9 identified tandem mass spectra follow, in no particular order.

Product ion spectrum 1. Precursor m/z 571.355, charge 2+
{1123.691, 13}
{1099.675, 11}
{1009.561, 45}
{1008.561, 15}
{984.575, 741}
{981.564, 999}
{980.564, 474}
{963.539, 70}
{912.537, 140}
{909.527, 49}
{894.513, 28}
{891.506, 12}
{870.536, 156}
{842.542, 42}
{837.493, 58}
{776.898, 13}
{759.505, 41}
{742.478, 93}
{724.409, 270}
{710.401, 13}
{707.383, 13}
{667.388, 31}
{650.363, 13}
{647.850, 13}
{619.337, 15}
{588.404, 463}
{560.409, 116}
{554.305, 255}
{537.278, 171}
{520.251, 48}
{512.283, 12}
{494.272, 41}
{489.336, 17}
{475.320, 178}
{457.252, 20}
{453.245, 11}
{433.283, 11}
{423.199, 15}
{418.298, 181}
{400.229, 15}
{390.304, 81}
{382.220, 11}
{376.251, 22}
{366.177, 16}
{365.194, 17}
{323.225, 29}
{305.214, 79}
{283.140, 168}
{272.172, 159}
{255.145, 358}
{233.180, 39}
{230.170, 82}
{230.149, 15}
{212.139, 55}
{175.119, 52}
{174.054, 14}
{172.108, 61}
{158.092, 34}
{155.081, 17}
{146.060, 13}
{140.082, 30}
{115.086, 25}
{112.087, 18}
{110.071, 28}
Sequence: (tmtpro)-LGLPGQPR - 99%
Cleavages seen: 7 of 7
Species: Mus musculus
Neutral mass: 1140.695 Da
Fragment annotation: Imm-R-NH3 at 112.09 | internal PG at 155.08 | y1-NH3 at 158.09 | y1 at 175.12 | y2-NH3 at 255.15 | y2 at 272.17 | internal PGQ at 283.14 | cleaved tag at 305.21 | y3-H2O at 382.22 | a1 at 390.30 | y3 at 400.23 | b1 at 418.30 | y4 at 457.25 | b2 at 475.32 | y5-NH3 at 537.28 | y5 at 554.31 | a3 at 560.41 | b3 at 588.40 | y6-NH3 at 650.36 | y6 at 667.39 | y7-NH3 at 707.38 | y7 at 724.41 | b5 at 742.48 | a6 at 842.54 | b6 at 870.54

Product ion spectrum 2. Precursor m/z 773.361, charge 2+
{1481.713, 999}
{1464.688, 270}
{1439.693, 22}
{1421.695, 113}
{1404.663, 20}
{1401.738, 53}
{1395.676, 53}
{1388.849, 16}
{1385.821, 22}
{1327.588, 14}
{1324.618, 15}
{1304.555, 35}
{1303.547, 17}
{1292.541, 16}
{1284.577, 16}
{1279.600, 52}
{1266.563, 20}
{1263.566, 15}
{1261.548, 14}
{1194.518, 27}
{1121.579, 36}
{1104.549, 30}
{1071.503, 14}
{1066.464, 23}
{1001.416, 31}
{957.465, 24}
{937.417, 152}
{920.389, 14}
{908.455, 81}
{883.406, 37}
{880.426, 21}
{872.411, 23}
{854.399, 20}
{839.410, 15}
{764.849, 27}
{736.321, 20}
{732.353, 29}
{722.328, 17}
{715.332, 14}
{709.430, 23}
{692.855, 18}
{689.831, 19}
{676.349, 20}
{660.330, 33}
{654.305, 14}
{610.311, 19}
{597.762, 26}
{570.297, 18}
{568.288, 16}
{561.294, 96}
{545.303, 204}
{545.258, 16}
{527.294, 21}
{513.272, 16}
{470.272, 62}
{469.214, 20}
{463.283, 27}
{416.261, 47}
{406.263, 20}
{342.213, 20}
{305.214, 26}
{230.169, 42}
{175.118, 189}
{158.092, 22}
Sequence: [+304.2071]-C[+45.9877]REM[+15.9949]DEQIR - 90%
Neutral mass: 1544.707 Da
Fragment annotation: y1-NH3 at 158.09 | y1 at 175.12 | cleaved tag at 305.21 | y3 at 416.26 | y4-H2O at 527.29 | y4 at 545.30 | b2 at 610.31 | y5 at 660.33 | b3-NH3 at 722.33 | precursor-NH3++ at 764.85 | y7-CH4SO at 872.41 | b5-CH4SO at 937.42 | b5 at 1001.42 | b6-CH4SO at 1066.46 | b7-CH4SO at 1194.52

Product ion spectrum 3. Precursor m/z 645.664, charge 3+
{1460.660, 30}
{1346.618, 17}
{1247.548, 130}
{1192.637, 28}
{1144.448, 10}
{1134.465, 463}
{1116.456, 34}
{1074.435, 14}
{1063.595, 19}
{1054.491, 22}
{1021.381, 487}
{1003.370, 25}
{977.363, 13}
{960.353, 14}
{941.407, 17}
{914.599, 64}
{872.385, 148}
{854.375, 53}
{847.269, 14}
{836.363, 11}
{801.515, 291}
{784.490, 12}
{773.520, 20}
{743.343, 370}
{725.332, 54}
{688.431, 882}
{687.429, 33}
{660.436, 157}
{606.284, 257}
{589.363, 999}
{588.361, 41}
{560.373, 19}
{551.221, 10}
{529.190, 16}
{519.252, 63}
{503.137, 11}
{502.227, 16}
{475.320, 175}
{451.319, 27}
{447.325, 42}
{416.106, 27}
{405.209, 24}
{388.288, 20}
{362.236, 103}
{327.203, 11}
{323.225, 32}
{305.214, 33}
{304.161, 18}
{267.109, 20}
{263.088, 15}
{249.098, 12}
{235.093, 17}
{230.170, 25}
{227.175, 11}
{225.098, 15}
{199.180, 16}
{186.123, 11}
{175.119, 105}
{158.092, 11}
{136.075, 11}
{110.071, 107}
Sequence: [+304.2071]-GINVILC[+45.9877]EHSNTER - 90%
Species: Mus musculus
Neutral mass: 1933.970 Da
Fragment annotation: Imm-H at 110.07 | y1-NH3 at 158.09 | y1 at 175.12 | internal IL-CO at 199.18 | internal HS at 225.10 | internal IL at 227.18 | internal LC[+45.9877]-CO at 235.09 | internal EH-H2O at 249.10 | internal LC[+45.9877] at 263.09 | internal EH at 267.11 | y2 at 304.16 | cleaved tag at 305.21 | internal INV at 327.20 | b1 at 362.24 | y3 at 405.21 | internal C[+45.9877]EH at 416.11 | a2 at 447.33 | b2 at 475.32 | y4-NH3 at 502.23 | internal C[+45.9877]EHS at 503.14 | y4 at 519.25 | internal LC[+45.9877]EH at 529.19 | b3 at 589.36 | y5 at 606.28 | a4 at 660.44 | b4 at 688.43 | y6-H2O at 725.33 | y6 at 743.34 | a5 at 773.52 | b5-NH3 at 784.49 | b5 at 801.52 | y7-H2O at 854.38 | y7 at 872.39 | b6 at 914.60 | y8-H2O at 1003.37 | y8 at 1021.38 | b7 at 1063.60 | y9-H2O at 1116.46 | y9 at 1134.47 | b8 at 1192.64 | y10 at 1247.55 | y11 at 1346.62 | y12 at 1460.66

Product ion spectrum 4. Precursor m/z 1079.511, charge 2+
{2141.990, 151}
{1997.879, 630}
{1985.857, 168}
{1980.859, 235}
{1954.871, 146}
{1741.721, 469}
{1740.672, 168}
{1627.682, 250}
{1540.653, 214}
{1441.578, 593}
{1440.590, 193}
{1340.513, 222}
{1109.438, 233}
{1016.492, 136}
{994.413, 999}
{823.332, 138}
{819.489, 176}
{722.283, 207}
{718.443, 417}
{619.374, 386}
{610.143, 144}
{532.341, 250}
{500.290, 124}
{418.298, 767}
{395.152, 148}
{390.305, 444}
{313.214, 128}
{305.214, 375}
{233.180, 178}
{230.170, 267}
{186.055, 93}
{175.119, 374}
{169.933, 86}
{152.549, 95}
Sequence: [+304.2071]-LNSVTTEDTATYYC[+45.9877]AR - 90%
Neutral mass: 2157.007 Da
Fragment annotation: y1 at 175.12 | cleaved tag at 305.21 | a1 at 390.31 | y3 at 395.15 | b1 at 418.30 | b2 at 532.34 | b3 at 619.37 | b4 at 718.44 | b5 at 819.49 | y8 at 994.41 | y9 at 1109.44 | y12 at 1440.59

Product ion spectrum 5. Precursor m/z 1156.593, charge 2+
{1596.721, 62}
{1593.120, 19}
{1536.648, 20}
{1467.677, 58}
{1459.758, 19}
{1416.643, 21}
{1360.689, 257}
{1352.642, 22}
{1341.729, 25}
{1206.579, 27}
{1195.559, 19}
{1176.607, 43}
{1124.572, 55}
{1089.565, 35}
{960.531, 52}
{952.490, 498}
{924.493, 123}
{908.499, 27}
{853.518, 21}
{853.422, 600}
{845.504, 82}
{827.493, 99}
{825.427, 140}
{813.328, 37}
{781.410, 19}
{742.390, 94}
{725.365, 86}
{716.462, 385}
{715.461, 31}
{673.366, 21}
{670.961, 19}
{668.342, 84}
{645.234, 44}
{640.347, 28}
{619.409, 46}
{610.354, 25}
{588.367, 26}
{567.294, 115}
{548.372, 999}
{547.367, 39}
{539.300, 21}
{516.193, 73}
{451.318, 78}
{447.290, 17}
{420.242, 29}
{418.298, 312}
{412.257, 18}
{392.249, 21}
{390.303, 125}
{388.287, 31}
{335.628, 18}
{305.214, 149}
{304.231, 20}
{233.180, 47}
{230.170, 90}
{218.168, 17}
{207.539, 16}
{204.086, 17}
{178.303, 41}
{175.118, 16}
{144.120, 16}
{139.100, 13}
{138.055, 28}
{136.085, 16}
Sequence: [+304.2071]-IC[+45.9877]TGQVPSSEDEPAPK[+304.2071] - 90%
Species: Mus musculus
Neutral mass: 2311.171 Da
Fragment annotation: cleaved tag at 305.21 | a1 at 390.30 | b1 at 418.30 | y1 at 451.32 | internal PSSED at 516.19 | a2 at 539.30 | y2 at 548.37 | b2 at 567.29 | y3 at 619.41 | a3 at 640.35 | internal PSSEDE at 645.23 | b3 at 668.34 | y4 at 716.46 | b4 at 725.37 | a5 at 825.43 | y5-H2O at 827.49 | y5 at 845.50 | b5 at 853.42 | a6 at 924.49 | b6 at 952.49 | y6 at 960.53 | y7 at 1089.57 | y8 at 1176.61 | b9-NH3 at 1206.58 | b10 at 1352.64 | y10 at 1360.69 | y11 at 1459.76 | b11 at 1467.68 | b12 at 1596.72

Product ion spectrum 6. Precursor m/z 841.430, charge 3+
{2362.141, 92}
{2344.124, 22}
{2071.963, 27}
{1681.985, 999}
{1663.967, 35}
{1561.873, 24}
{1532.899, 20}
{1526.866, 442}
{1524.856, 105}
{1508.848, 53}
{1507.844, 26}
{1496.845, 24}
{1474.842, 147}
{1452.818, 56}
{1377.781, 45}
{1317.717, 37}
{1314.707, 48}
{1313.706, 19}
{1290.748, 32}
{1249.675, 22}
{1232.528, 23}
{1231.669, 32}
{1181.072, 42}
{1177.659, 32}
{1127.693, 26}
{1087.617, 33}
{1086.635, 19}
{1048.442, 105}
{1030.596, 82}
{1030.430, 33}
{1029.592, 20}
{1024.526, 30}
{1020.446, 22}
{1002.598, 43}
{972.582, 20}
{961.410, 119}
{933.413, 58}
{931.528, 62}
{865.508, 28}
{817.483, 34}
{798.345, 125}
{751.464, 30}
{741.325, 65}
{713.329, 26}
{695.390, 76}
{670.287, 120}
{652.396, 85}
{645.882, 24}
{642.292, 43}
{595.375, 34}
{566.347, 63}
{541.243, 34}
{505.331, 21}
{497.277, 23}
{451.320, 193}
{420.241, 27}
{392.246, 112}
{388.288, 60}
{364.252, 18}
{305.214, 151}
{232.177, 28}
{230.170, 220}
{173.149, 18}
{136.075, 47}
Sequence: [+304.2071]-SC[+45.9877]EAGYSPSYK[+304.2071]EDK[+304.2071] - 90%
Species: Mus musculus
Neutral mass: 2521.268 Da
Fragment annotation: Imm-Y at 136.08 | cleaved tag at 305.21 | a1 at 364.25 | b1 at 392.25 | y1 at 451.32 | b2 at 541.24 | y2 at 566.35 | a3 at 642.29 | y5++ at 645.88 | b3 at 670.29 | y3 at 695.39 | a4 at 713.33 | b4 at 741.33 | b5 at 798.35 | a6 at 933.41 | b6 at 961.41 | a7 at 1020.45 | internal PSYK[+304.2071]ED at 1024.53 | b7-H2O at 1030.43 | b7 at 1048.44 | y4 at 1127.69 | b9 at 1232.53 | y5 at 1290.75 | y6 at 1377.78 | y7 at 1474.84 | y8 at 1561.87 | b13 at 2071.96

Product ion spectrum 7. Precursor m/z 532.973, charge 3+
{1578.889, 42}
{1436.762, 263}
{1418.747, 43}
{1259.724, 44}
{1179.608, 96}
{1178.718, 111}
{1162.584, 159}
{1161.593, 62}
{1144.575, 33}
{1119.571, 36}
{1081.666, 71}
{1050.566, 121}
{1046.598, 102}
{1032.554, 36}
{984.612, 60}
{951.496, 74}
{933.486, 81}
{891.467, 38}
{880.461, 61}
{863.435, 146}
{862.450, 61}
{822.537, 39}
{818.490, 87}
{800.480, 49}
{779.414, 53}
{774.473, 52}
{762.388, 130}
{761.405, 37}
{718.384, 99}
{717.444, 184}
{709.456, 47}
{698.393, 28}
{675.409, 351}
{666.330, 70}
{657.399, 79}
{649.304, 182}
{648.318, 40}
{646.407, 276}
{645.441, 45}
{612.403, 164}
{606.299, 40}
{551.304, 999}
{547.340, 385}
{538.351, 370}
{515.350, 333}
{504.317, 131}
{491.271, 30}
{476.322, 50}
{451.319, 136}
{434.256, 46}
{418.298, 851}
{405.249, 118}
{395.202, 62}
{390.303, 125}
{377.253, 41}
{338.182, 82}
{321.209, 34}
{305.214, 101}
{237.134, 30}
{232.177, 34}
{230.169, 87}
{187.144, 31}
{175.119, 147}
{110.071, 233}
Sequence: (tmtpro)-IEVATLDGRYR - 99%
Cleavages seen: 9 of 10
Species: Mus musculus
Neutral mass: 1595.897 Da
Fragment annotation: y1 at 175.12 | cleaved tag at 305.21 | y2 at 338.18 | a1 at 390.30 | b1 at 418.30 | b2 at 547.34 | y4 at 551.30 | b3 at 646.41 | y5-H2O at 648.32 | y5-NH3 at 649.30 | y5 at 666.33 | b4 at 717.44 | y6-H2O at 761.41 | y6-NH3 at 762.39 | y6 at 779.41 | b5-H2O at 800.48 | b5 at 818.49 | y7-H2O at 862.45 | y7-NH3 at 863.44 | y7 at 880.46 | y8-H2O at 933.49 | y8 at 951.50 | y9-H2O at 1032.55 | b7 at 1046.60 | y9 at 1050.57 | y10-H2O at 1161.59 | y10-NH3 at 1162.58 | y10 at 1179.61 | b9 at 1259.72

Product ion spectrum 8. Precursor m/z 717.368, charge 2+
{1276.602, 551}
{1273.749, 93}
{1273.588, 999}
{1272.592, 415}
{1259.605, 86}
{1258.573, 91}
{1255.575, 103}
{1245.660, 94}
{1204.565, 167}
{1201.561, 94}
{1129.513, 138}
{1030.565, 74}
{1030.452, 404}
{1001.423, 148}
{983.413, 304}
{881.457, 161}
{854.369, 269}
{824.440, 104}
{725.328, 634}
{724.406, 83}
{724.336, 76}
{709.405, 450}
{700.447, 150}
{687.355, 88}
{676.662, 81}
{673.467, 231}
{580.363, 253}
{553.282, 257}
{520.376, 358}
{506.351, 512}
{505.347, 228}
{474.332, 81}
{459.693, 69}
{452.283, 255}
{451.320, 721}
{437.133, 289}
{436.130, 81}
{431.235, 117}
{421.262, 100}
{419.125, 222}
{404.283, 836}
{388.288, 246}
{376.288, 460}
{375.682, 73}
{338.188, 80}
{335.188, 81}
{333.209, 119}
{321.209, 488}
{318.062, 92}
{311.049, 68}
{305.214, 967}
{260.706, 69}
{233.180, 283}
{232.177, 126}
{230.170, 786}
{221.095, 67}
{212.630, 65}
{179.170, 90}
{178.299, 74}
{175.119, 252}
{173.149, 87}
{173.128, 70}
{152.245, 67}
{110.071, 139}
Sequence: [+304.2071]-VC[+45.9877]GDEEK[+304.2071] - 90%
Species: Mus musculus
Neutral mass: 1432.721 Da
Fragment annotation: cleaved tag at 305.21 | a1 at 376.29 | b1 at 404.28 | y1 at 451.32 | b2 at 553.28 | y2 at 580.36 | y3 at 709.41 | b4 at 725.33 | y4 at 824.44 | b5 at 854.37 | y5 at 881.46 | b6 at 983.41 | y6 at 1030.45

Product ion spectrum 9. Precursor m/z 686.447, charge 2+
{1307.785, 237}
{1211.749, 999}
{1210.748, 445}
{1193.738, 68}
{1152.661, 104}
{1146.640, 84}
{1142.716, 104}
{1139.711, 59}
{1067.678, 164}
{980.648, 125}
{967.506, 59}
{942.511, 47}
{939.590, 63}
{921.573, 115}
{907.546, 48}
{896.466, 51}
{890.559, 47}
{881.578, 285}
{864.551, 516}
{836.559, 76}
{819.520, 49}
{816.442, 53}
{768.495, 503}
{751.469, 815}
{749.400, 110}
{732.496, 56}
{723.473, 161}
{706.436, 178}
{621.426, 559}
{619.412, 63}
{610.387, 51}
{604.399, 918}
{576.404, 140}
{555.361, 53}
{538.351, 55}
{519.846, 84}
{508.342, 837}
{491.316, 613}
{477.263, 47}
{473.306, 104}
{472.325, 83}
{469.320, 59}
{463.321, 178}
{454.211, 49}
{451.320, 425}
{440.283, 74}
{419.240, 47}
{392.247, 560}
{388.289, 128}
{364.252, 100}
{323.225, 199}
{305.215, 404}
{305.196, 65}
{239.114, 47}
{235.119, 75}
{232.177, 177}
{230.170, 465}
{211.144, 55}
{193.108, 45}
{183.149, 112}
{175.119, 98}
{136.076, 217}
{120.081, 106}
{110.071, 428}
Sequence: (tmtpro)-SVLFLGK(tmtpro) - 99%
Cleavages seen: 6 of 6
Neutral mass: 1370.879 Da
Fragment annotation: Imm-F at 120.08 | cleaved tag at 305.22 | a1 at 364.25 | b1 at 392.25 | y1 at 451.32 | a2 at 463.32 | b2-H2O at 473.31 | b2 at 491.32 | y2 at 508.34 | a3 at 576.40 | b3 at 604.40 | y3 at 621.43 | a4 at 723.47 | b4 at 751.47 | y4 at 768.50 | a5 at 836.56 | b5 at 864.55 | y5 at 881.58 | b6 at 921.57 | y6 at 980.65

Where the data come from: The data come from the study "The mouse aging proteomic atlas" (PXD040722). Material from Mus musculus was analysed. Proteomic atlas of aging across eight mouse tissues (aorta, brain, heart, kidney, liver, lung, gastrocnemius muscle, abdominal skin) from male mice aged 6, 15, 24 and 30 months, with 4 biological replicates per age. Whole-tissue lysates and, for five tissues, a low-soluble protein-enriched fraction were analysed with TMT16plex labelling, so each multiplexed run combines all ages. Digested with trypsin. Analysis was carried out on Orbitrap Fusion Lumos.